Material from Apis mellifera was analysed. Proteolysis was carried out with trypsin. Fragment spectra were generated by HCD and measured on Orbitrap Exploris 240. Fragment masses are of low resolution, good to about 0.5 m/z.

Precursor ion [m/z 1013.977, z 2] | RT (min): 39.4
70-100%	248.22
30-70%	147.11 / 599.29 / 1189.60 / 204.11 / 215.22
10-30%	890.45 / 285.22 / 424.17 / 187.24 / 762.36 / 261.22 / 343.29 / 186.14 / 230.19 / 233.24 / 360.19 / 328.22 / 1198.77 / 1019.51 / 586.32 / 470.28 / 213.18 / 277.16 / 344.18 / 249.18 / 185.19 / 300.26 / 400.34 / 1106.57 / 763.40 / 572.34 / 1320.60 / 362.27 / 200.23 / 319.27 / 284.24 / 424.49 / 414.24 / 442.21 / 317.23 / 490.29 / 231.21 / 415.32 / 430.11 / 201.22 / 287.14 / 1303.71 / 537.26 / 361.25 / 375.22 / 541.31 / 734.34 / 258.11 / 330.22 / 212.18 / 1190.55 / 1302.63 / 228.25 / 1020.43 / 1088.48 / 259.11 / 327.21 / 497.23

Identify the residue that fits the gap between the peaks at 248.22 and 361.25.
gap=113.03; residue=leucine or isoleucine (L/I); residue mass=113.08

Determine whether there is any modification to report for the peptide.
No, there is none to report.

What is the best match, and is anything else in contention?
GQFHEYQESTIGAAFLTQ
Probability correct: 99%
Runners-up: none close

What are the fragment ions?
147.11: y1, 186.14: b2, 230.19: y2-H2O, 248.22: y2, 343.29: y3-H2O, 361.25: y3, 442.21: a4, 470.28: b4, 490.29: y4-H2O, 599.29: b5, 734.34: a6, 762.36: b6, 763.40: b6 iso1, 890.45: b7, 1019.51: b8, 1020.43: b8 iso1, 1088.48: b9-H2O, 1106.57: b9, 1189.60: b10-H2O, 1302.63: b11-H2O, 1320.60: b11

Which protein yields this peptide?
small monomeric GTPase (LOC100577764, A0A7M7L992), residues 43 to 60.

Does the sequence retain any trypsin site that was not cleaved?
Missed cleavages: none.